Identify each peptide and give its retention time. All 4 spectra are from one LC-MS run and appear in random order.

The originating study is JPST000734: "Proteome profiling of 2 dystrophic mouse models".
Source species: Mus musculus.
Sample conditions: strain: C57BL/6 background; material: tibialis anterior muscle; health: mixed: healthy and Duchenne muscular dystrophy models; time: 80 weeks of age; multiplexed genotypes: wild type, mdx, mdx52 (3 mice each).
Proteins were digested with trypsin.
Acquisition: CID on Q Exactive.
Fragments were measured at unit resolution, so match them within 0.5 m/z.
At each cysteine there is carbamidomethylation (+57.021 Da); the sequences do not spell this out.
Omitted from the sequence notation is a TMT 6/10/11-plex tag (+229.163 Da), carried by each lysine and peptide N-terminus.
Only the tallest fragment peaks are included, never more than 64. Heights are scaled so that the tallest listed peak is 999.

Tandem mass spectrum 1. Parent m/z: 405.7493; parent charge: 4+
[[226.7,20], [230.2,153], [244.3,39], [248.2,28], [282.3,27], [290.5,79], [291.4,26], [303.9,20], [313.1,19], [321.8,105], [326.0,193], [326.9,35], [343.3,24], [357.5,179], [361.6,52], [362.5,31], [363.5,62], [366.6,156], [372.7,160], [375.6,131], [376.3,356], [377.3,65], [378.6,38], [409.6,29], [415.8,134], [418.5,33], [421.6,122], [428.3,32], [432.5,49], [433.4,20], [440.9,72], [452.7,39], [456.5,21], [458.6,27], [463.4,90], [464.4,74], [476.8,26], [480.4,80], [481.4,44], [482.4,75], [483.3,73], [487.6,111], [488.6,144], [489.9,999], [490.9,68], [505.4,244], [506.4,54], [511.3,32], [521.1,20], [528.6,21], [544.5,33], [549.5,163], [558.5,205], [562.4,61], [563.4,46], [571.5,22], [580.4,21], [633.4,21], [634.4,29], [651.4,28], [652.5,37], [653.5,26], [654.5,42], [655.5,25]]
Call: YKLDHEK
Estimated probability: 0.95
Peak identities: {"y3(2+)": 321.8, "b5(3+)": 372.7, "y1": 376.3, "y1 isotope": 377.3, "b6(3+)": 415.8, "b4(2+)": 489.9, "y2": 505.4, "y2 isotope": 506.4, "b5-H2O(2+)": 549.5, "b5(2+)": 558.5}
Eluted at 110.3 min

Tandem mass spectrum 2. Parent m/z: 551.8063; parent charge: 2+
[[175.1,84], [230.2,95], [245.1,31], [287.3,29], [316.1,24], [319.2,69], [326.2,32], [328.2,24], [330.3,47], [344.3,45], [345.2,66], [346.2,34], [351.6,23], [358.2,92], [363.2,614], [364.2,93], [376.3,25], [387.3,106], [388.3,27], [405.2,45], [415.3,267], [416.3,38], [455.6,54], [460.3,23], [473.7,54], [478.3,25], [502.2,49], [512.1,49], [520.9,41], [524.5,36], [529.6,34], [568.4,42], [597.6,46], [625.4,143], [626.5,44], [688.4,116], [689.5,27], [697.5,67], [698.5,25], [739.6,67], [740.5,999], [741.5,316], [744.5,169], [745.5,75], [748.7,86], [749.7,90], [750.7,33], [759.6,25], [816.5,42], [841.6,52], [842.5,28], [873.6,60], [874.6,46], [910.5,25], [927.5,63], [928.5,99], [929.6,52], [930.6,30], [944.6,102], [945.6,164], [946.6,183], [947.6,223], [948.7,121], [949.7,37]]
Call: GGAPLDTSR
Estimated probability: 0.99
Peak identities: {"y1": 175.1, "y2-NH3": 245.1, "b1": 287.3, "b2-H2O": 326.2, "b2": 344.3, "y3": 363.2, "y3 isotope": 364.2, "a3": 387.3, "b3": 415.3, "b3 isotope": 416.3, "y4-H2O": 460.3, "y4": 478.3, "b5": 625.4, "b5 isotope": 626.5, "y6": 688.4, "y6 isotope": 689.5, "b6": 740.5, "b6 isotope": 741.5, "y8": 816.5, "b7": 841.6, "b7 isotope": 842.5, "b8-H2O": 910.5, "b8": 928.5, "b8 isotope": 929.6}
Eluted at 46.8 min

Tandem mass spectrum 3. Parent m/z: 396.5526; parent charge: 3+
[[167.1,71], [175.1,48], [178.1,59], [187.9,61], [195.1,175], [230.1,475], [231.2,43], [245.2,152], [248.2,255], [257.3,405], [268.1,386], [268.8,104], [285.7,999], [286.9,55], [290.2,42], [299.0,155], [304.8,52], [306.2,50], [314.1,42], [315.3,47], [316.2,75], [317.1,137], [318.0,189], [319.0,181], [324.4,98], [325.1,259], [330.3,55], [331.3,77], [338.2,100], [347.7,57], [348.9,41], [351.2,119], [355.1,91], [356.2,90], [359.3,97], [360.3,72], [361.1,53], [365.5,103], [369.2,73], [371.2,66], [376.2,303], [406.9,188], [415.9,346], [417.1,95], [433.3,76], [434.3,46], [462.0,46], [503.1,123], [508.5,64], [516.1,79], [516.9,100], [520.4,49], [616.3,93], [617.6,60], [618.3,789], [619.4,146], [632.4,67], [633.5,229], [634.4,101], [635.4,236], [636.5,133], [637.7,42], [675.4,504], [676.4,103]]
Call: GESDGHK
Estimated probability: 0.99
Peak identities: {"y2(2+)": 257.3, "y3(2+)": 285.7, "b5(2+)": 338.2, "y1": 376.2, "b6(2+)": 406.9, "b3": 503.1, "b4": 618.3, "b4 isotope": 619.4, "b5": 675.4, "b5 isotope": 676.4}
Eluted at 17.4 min

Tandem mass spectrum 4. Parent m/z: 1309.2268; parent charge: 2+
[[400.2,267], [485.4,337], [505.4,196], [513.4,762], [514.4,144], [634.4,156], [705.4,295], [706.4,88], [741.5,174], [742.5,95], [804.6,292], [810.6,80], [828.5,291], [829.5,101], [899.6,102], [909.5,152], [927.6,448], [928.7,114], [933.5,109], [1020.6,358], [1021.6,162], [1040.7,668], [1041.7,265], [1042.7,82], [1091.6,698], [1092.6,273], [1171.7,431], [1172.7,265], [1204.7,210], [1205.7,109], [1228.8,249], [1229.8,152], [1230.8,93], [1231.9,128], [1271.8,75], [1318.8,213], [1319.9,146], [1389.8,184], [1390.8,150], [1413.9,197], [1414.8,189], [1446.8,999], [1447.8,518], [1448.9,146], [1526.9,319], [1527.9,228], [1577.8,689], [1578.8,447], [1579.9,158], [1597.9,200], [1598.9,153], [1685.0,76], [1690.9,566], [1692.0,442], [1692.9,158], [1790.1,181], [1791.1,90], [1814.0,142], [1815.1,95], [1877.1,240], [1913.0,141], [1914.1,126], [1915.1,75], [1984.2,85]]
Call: LGIPMSVLMGANIASEVAEEK
Estimated probability: 0.99
Peak identities: {"b2": 400.2, "a3": 485.4, "y2": 505.4, "b3": 513.4, "b3 isotope": 514.4, "y3": 634.4, "y4": 705.4, "y4 isotope": 706.4, "b5": 741.5, "b5 isotope": 742.5, "y5": 804.6, "b6-H2O": 810.6, "b6": 828.5, "b6 isotope": 829.5, "a7": 899.6, "b7-H2O": 909.5, "b7": 927.6, "b7 isotope": 928.7, "y6": 933.5, "y7": 1020.6, "y7 isotope": 1021.6, "b8": 1040.7, "b8 isotope": 1041.7, "y8": 1091.6, "y8 isotope": 1092.6, "b9": 1171.7, "b9 isotope": 1172.7, "y9": 1204.7, "y9 isotope": 1205.7, "b10": 1228.8, "b10 isotope": 1229.8, "a11": 1271.8, "y10": 1318.8, "y10 isotope": 1319.9, "y11": 1389.8, "y11 isotope": 1390.8, "b12": 1413.9, "b12 isotope": 1414.8, "y12": 1446.8, "y12 isotope": 1447.8, "b13": 1526.9, "b13 isotope": 1527.9, "y13": 1577.8, "y13 isotope": 1578.8, "b14": 1597.9, "b14 isotope": 1598.9, "b15": 1685.0, "y14": 1690.9, "y14 isotope": 1692.0, "y15": 1790.1, "y15 isotope": 1791.1, "b16": 1814.0, "b16 isotope": 1815.1, "y16": 1877.1, "b17": 1913.0, "b17 isotope": 1914.1, "b18": 1984.2}
Eluted at 241.1 min